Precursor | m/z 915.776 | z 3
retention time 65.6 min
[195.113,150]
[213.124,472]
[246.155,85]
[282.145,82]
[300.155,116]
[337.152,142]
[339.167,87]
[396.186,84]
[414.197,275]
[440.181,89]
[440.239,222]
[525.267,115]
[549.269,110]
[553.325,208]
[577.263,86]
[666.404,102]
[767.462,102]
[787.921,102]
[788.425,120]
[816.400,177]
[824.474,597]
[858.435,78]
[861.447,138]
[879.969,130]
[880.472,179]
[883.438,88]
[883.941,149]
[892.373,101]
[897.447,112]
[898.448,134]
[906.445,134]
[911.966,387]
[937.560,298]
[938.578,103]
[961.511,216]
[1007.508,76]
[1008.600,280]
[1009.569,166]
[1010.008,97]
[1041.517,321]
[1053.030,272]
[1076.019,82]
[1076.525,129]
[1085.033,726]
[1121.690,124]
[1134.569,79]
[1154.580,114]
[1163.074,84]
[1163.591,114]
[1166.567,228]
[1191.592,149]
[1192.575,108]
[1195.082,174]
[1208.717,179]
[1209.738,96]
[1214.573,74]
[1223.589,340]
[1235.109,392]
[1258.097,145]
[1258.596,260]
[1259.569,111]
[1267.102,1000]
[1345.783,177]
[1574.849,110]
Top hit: (+42.01)-AVSGGYSC(+57.02)VTM(+15.99)GGDHSLAIGTIIGHAR, fairly confident, 85%
Modifications: acetylation on the N-terminus, carbamidomethylation on C8 and oxidation on M11
Formula: C115H185N35O39S2
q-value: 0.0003
Source protein: Arginase-2, mitochondrial (Arg2, O08691)
Peak labels:
195.113 → b2-H2O
213.124 → b2
246.155 → y2
282.145 → b3-H2O
300.155 → b3
339.167 → b4-H2O
396.186 → b5-H2O
414.197 → b5
440.239 → y4
549.269 → a6
553.325 → y5
577.263 → b6
666.404 → y6
767.462 → y7
787.921 → y16 2+
788.425 → y16 2+ M+1
824.474 → y8
861.447 → y17 2+
879.969 → y18-CH4SO 2+
880.472 → y18-CH4SO 2+ M+1
911.966 → y18 2+
937.560 → y9
961.511 → y19 2+
1008.600 → y10
1041.517 → y20 2+
1053.030 → y21-CH4SO 2+
1076.019 → y21-H2O 2+
1076.525 → y21-NH3 2+
1085.033 → y21 2+
1121.690 → y11
1134.569 → y22-CH4SO 2+
1163.074 → y23-CH4SO 2+
1166.567 → y22 2+
1191.592 → y24-CH4SO 2+
1195.082 → y23 2+
1208.717 → y12
1214.573 → y24-H2O 2+
1223.589 → y24 2+
1235.109 → y25-CH4SO 2+
1258.097 → y25-H2O 2+
1258.596 → y25-NH3 2+
1267.102 → y25 2+
1345.783 → y13
1574.849 → y16

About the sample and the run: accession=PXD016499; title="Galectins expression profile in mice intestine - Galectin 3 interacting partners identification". The biological material was derived from Mus musculus. Recorded for this sample: strain: C57BL/6; material: jejunum enterocytes. Digestion enzyme: trypsin. Method used for fragmentation: HCD.